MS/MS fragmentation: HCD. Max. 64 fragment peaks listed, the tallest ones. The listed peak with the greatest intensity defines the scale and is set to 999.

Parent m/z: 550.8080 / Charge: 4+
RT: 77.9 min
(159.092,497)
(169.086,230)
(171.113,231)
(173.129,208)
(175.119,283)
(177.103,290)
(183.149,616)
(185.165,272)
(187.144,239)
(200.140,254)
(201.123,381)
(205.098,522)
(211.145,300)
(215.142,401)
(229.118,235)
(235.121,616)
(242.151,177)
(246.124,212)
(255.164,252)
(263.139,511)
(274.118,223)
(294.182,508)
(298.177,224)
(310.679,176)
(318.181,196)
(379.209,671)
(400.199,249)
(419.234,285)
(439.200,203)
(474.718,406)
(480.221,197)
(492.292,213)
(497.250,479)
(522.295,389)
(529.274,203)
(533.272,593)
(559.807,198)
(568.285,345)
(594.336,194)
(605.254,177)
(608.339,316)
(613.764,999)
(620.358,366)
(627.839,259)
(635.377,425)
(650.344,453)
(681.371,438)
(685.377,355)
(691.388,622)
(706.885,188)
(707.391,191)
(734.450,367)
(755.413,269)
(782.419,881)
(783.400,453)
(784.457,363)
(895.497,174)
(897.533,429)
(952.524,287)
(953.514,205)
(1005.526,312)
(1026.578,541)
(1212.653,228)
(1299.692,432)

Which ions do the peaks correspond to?
529.274 -> y4, 685.377 -> y5 +R, 784.457 -> y6 +V, 897.533 -> y7 +L, 1026.578 -> y8 +E, 1212.653 -> y9 +W, 1299.692 -> y10 +S, 650.344 -> y10(2+), 706.885 -> y11(2+) +L, 755.413 -> y12(2+) +P, 242.151 -> b2 +LQ, 379.209 -> b3 +H, 492.292 -> b4 +I, 620.358 -> b5 +Q, 310.679 -> b5(2+), 691.388 -> b6 +A, 953.514 -> b16(2+), 782.419 -> y13-17(2+), 298.177 -> int. PLS, 159.092 -> immonium W, 707.391 -> y11(2+) isotope

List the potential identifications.
LQHIQAPLSWELVRPHIY
ID confidence: almost certain

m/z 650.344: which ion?
m/z 650.344 is assigned as y10(2+), that is, the last 10 residues (SWELVRPHIY), charge 2+.